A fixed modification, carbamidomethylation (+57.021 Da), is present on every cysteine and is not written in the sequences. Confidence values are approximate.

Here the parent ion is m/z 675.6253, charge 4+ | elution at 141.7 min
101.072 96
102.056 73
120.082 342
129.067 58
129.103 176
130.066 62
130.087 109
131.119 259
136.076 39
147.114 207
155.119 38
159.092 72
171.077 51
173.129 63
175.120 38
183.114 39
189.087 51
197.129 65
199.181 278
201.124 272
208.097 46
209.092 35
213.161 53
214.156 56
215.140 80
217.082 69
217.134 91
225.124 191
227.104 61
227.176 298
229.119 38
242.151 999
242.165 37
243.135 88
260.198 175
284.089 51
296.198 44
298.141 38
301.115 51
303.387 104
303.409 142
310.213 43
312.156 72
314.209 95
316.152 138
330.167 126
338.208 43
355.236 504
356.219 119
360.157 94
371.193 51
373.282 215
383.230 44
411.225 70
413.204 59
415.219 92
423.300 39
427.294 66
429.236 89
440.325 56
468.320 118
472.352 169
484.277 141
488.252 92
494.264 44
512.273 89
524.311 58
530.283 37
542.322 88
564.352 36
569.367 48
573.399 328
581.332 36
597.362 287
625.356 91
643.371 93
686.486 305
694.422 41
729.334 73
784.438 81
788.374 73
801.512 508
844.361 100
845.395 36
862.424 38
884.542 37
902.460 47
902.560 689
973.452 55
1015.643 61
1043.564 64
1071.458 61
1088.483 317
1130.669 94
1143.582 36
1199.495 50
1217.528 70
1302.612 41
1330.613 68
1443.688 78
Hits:
#1 LQLLEPFDKWNGQDLTDLTVLIK, probability 0.99
Chemical formula: C125H199N29O37
Theoretical neutral mass: 2698.4582 Da
Precursor error: +5.2 ppm
Explained intensity: 72%
Backbone bonds with an ion: 15 of 22
Residues whose order the peaks leave open: L1-Q2, F7-Q13
What each peak is: 101.072 is imm. Q; 102.056 is imm. E; 120.082 is imm. F; 129.103 is y1-H2O; 130.087 is y1-NH3; 147.114 is y1; 159.092 is imm. W; 173.129 is int. TV-CO; 183.114 is int. TV-H2O; 189.087 is int. TD-CO; 197.129 is int. LT-H2O; 199.181 is int. LL-CO; 201.124 is int. TV; 209.092 is int. EP-H2O; 213.161 is int. VL; 214.156 is a2; 215.140 is int. LT; 217.082 is int. TD; 225.124 is b2-NH3; 227.104 is int. EP; 227.176 is int. LL; 229.119 is int. DL; 242.151 is b2; 243.135 is int. LE; 260.198 is y2; 296.198 is int. LTV-H2O; 301.115 is int. GQD; 312.156 is int. DLT-H2O; 314.209 is int. LTV; 330.167 is int. DLT; 338.208 is b3-NH3; 355.236 is b3; 356.219 is int. LLE; 360.157 is int. PFD; 373.282 is y3; 427.294 is int. LTVL; 429.236 is int. DLTV; 440.325 is a4; 468.320 is b4; 472.352 is y4; 484.277 is int. QLLE; 488.252 is int. PFDK; 569.367 is a5; 573.399 is y5; 597.362 is b5; 686.486 is y6; 694.422 is b6; 788.374 is int. PFDKWN; 801.512 is y7; 884.542 is y8-H2O; 902.560 is y8; 1015.643 is y9; 1130.669 is y10

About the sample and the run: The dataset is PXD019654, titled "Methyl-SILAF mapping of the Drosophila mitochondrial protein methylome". The sample derives from Drosophila melanogaster. The peptides come from proteins digested with trypsin. For these spectra the fragmentation method was HCD.